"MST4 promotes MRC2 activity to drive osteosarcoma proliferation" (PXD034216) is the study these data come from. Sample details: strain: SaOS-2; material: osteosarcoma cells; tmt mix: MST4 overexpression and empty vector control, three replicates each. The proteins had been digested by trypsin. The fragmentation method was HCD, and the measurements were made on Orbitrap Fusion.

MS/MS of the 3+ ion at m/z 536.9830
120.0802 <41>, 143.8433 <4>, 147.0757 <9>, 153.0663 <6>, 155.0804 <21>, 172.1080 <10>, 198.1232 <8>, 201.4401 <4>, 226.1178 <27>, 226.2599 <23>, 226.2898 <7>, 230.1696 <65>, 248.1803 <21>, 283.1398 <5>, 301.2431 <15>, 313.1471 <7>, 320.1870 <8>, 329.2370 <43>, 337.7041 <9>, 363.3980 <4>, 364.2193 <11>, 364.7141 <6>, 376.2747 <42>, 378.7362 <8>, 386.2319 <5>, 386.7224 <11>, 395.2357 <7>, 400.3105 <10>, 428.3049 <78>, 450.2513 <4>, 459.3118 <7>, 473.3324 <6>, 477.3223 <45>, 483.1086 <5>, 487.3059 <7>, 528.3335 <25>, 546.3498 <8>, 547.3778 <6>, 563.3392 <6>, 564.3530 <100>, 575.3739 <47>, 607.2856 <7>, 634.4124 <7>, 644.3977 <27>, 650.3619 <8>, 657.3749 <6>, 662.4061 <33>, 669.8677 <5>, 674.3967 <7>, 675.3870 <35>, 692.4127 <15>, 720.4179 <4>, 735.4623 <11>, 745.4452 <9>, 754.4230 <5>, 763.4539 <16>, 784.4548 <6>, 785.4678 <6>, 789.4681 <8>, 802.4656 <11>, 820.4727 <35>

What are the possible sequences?
1) [TMT6plex]-VVFSTGPQSTK[TMT6plex]	99%

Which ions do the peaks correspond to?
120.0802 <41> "immonium F", 143.8433 <4> "none", 147.0757 <9> "none", 153.0663 <6> "none", 155.0804 <21> "internal GP", 172.1080 <10> "none", 198.1232 <8> "internal PQ-CO", 201.4401 <4> "none", 226.1178 <27> "internal PQ", 226.2599 <23> "none", 226.2898 <7> "none", 230.1696 <65> "whole tag", 248.1803 <21> "none", 283.1398 <5> "internal GPQ", 301.2431 <15> "a1", 313.1471 <7> "internal PQS", 320.1870 <8> "none", 329.2370 <43> "b1", 337.7041 <9> "y4-H2O(2+)", 363.3980 <4> "none", 364.2193 <11> "none", 364.7141 <6> "none", 376.2747 <42> "y1", 378.7362 <8> "none", 386.2319 <5> "y5-H2O(2+)", 386.7224 <11> "y5-NH3(2+)", 395.2357 <7> "y5(2+)", 400.3105 <10> "a2", 428.3049 <78> "b2", 450.2513 <4> "none", 459.3118 <7> "y2-H2O", 473.3324 <6> "none", 477.3223 <45> "y2", 483.1086 <5> "none", 487.3059 <7> "none", 528.3335 <25> "none", 546.3498 <8> "none", 547.3778 <6> "a3", 563.3392 <6> "none", 564.3530 <100> "y3", 575.3739 <47> "b3", 607.2856 <7> "none", 634.4124 <7> "a4", 644.3977 <27> "b4-H2O", 650.3619 <8> "none", 657.3749 <6> "none", 662.4061 <33> "b4", 669.8677 <5> "none", 674.3967 <7> "y4-H2O", 675.3870 <35> "y4-NH3", 692.4127 <15> "y4", 720.4179 <4> "none", 735.4623 <11> "a5", 745.4452 <9> "b5-H2O", 754.4230 <5> "none", 763.4539 <16> "b5", 784.4548 <6> "none", 785.4678 <6> "none", 789.4681 <8> "y5", 802.4656 <11> "b6-H2O", 820.4727 <35> "b6"